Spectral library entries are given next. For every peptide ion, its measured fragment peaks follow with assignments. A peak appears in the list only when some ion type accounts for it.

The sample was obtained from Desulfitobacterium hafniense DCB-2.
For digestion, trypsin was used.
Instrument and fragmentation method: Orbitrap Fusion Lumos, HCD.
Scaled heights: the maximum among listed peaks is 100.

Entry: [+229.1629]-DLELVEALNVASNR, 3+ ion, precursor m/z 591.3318
102.055 9 Imm-E
157.134 4 internal AL-CO
158.093 3 y1-NH3
173.093 2 internal EA-CO
175.120 11 y1
183.077 2 internal EA-H2O
185.129 2 internal AL
186.125 6 internal NV-CO
201.088 3 internal EA
201.124 2 internal VE-CO
202.083 2 internal SN
214.120 4 internal NV
228.135 6 internal LN
229.119 7 internal VE
230.171 4 tag ion
272.137 6 y2-NH3
285.157 2 internal NVA
289.163 3 y2
299.173 3 internal ALN
345.199 8 b1
359.169 5 y3-NH3
376.196 12 y3
429.222 2 y4-H2O
430.206 5 y4-NH3
430.289 3 a2
447.233 38 y4
458.284 10 b2
546.302 19 y5
559.332 8 a3
587.327 76 b3
643.319 8 y6-NH3
660.345 42 y6
672.416 9 a4
682.401 3 b4-H2O
700.411 100 b4
756.403 3 y7-NH3
771.485 3 a5
773.430 15 y7
781.469 2 b5-H2O
799.480 39 b5
827.441 3 y8-NH3
844.467 13 y8
900.528 3 a6
928.523 31 b6
955.499 3 y9-H2O
956.487 5 y9-NH3
973.510 13 y9
999.560 19 b7
1072.578 2 y10
Estimated confidence: almost certain, 99%

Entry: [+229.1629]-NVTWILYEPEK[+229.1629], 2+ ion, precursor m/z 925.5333
136.076 6 Imm-Y
159.092 3 Imm-W
230.171 49 tag ion
288.135 7 internal TW
293.115 4 internal YE
316.219 9 a1
344.215 57 b1
376.278 34 y1
401.219 5 internal TWI
415.289 26 a2
443.284 33 b2
505.322 6 y2
516.338 4 a3
526.321 11 b3-H2O
544.332 45 b3
602.374 100 y3
702.416 16 a4
712.401 10 b4-H2O
713.405 14 y4-H2O
730.411 36 b4
731.415 42 y4
815.501 9 a5
843.496 31 b5
894.481 16 y5
956.579 24 b6
957.582 28 b6 iso1
1007.563 17 y6
1091.650 5 a7
1119.643 4 b7
1120.647 14 y7
1248.684 6 b8
Estimated confidence: almost certain, 99%

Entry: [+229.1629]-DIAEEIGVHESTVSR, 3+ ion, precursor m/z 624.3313
102.055 10 Imm-E
110.072 55 Imm-H
158.093 6 y1-NH3
175.120 23 y1
230.171 47 tag ion
239.115 8 internal HE-CO
245.125 8 y2-NH3
267.110 17 internal HE
345.199 35 b1
408.206 38 y7++
430.289 7 a2
458.284 24 b2
462.269 8 y4
529.321 32 b3
549.301 50 y5
598.306 8 y11-H2O++
630.369 8 a4
658.364 56 b4
660.335 8 y6-H2O
678.344 70 y6
759.412 19 a5
787.406 100 b5
815.403 49 y7
900.491 19 b6
914.471 6 y8
957.512 70 b7
971.493 28 y9
1028.585 7 a8
1056.581 21 b8
1084.576 6 y10
Estimated confidence: almost certain, 99%